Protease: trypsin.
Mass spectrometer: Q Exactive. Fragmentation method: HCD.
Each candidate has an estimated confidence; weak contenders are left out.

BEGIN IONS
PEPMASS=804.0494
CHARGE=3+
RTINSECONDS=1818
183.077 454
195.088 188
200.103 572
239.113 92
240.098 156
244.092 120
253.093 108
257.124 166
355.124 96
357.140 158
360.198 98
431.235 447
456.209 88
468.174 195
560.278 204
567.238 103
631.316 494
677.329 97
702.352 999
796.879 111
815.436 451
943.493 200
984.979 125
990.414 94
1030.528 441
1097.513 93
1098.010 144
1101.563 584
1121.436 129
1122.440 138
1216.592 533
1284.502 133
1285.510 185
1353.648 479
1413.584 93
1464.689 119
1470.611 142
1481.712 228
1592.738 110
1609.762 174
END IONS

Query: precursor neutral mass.
2409.126 Da, i.e. (m/z − 1.00728) × 3.

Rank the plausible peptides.
AQQDSATVQQHDASQIAAEANAR [99%]

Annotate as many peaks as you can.
183.08 = b2-NH3; 200.10 = b2; 244.09 = internal-QD; 253.09 = internal-HD; 257.12 = internal-QQ; 360.20 = y3; 431.24 = y4; 560.28 = y5; 631.32 = y6; 677.33 = y13^2+; 702.35 = y7; 796.88 = y15-NH3^2+; 815.44 = y8; 943.49 = y9; 1030.53 = y10; 1097.51 = y21-NH3^2+; 1098.01 = y21-NH3^2+ isotope; 1101.56 = y11; 1216.59 = y12; 1353.65 = y13; 1464.69 = y14-NH3; 1481.71 = y14; 1592.74 = y15-NH3; 1609.76 = y15